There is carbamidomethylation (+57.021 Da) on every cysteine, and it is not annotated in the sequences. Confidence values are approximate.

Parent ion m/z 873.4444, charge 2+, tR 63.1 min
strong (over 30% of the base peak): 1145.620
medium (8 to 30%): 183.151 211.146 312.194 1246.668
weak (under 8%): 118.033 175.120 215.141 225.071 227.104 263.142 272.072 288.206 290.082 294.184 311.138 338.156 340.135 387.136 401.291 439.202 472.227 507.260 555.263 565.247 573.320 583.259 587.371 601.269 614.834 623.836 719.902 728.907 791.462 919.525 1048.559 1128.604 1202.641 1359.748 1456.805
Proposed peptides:
#1 [+42.0106]-SCPLTPEQGFWLLR (near certain)
Modifications: acetylation on the N-terminus
Elemental formula: C80H120N20O22S
Monoisotopic mass: 1744.8607 Da
Share of listed intensity explained: 86%
Bond coverage: 11 of 13
Organism: Homo sapiens
Precursor neutral mass: 1744.874 Da
Residues the ladder does not order: S1-C2, G9-F10
Peak labels:
ion	m/z
y9	1145.620
y10	1246.668
int(PLT)	312.194
int(PL)	211.146
int(PL-CO)	183.151
y7	919.525
y6	791.462
y12^2	728.907
y12	1456.805
b2-H2O	272.072
int(PLT-H2O)	294.184
y10^2	623.836
b5-H2O	583.259
y11	1359.748
y1	175.120
y12-H2O^2	719.902
y8	1048.559
y4	587.371
b5	601.269
y10-H2O^2	614.834
y3	401.291
int(CPLT)	472.227
b3	387.136
int(LT)	215.141
y2	288.206
b2	290.082
int(PE)	227.104

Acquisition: Derived from Homo sapiens. Note that fragmentation was by HCD.